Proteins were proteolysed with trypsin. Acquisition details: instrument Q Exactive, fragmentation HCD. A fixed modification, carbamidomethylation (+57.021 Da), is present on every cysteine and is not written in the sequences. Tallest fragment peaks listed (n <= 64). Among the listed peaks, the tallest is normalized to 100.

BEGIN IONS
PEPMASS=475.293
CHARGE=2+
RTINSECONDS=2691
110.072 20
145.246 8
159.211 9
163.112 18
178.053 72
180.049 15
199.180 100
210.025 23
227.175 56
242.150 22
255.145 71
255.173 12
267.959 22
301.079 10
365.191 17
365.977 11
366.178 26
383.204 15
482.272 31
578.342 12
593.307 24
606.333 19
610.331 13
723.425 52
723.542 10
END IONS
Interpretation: LLLQVQHV, 50%; else LILQVQHV, 50%
Observed mass: 948.571 Da
Peak annotations (top candidate):
* 110.072 = imm(H)
* 199.180 = a2
* 227.175 = b2
* 242.150 = LQ internal
* 255.145 = y2
* 365.191 = y3-H2O
* 366.178 = y3-NH3
* 383.204 = y3
* 482.272 = y4
* 593.307 = y5-NH3
* 610.331 = y5